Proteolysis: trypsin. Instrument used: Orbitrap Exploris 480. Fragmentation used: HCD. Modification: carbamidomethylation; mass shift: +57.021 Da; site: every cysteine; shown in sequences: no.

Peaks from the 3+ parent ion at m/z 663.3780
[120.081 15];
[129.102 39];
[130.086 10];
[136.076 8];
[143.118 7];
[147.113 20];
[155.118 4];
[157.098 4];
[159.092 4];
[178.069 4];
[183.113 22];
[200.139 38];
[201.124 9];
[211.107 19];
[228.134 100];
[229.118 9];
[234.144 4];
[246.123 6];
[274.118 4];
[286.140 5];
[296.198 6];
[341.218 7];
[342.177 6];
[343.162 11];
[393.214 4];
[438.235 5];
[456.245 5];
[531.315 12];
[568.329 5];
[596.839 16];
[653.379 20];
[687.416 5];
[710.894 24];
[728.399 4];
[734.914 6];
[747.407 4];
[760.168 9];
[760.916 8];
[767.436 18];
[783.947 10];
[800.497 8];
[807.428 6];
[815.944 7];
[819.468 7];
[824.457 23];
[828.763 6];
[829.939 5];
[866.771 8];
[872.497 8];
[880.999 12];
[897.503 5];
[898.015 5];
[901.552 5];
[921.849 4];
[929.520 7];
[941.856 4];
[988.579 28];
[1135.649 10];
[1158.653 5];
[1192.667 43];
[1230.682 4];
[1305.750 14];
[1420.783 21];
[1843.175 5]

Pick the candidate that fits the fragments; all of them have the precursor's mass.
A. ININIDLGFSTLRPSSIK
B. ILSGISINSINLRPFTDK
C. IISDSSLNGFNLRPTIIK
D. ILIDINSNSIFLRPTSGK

A, i.e. ININIDLGFSTLRPSSIK.

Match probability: 0.99
Ion assignments: imm F (120.081) | y1-H2O (129.102) | y1-NH3 (130.086) | y1 (147.113) | internal-SI-H2O (183.113) | a2 (200.139) | internal-SI (201.124) | b2-NH3 (211.107) | b2 (228.134) | internal-ID (229.118) | internal-DLG (286.140) | b3 (341.218) | internal-NIN (342.177) | internal-NID (343.162) | b4-NH3 (438.235) | internal-INID (456.245) | y5 (531.315) | y10++ (568.329) | y11++ (596.839) | y12++ (653.379) | y6 (687.416) | y13++ (710.894) | y14++ (767.436) | y7 (800.497) | y15-NH3++ (815.944) | y15++ (824.457) | y16++ (880.999) | y8 (901.552) | y9 (988.579) | y10 (1135.649) | y11 (1192.667) | y12 (1305.750) | y13 (1420.783)